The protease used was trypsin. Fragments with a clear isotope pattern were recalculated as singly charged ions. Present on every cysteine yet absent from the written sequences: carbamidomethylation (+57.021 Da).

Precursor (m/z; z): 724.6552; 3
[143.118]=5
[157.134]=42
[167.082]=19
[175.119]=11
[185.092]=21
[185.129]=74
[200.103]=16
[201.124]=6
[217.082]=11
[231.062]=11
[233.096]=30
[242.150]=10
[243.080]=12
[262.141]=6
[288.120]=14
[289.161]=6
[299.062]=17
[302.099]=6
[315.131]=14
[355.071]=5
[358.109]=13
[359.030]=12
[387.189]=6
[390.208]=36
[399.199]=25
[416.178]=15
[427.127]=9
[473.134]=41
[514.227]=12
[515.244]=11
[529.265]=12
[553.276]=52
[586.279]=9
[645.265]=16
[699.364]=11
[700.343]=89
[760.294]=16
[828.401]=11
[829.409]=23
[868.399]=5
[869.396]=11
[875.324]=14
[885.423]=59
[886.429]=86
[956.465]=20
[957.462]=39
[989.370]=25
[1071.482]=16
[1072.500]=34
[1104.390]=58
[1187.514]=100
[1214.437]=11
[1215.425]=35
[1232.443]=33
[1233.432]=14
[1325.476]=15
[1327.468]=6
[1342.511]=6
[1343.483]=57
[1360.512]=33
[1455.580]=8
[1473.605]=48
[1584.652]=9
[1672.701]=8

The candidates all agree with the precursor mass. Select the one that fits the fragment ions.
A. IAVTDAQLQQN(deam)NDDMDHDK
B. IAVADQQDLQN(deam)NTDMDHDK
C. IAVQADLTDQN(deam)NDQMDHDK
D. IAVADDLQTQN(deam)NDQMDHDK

Best fit: A

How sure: 90%
Other candidates: IAVTDAQLQQNN(deam)DDMDHDK (confidence 5%)
Annotated peaks, assuming the first: y2 +DK 262.14, y3 +H 399.20, y3^2 200.10, y4 +D 514.23, y5 +M 645.27, y6 +D 760.29, y7 +D 875.32, y8 +N 989.37, y9 +N(deam) 1104.39, y10 +Q 1232.44, y11 +Q 1360.51, y12 +L 1473.61, y14 +AQ 1672.70, b2 +IA 185.13, b7 699.36, y10-H2O 1214.44, y10-NH3 1215.43, y11-H2O 1342.51, y11-NH3 1343.48, y12-H2O 1455.58, a2 157.13, internal TDA 288.12, internal DAQ 315.13, internal AVTD 387.19, internal TDAQ 416.18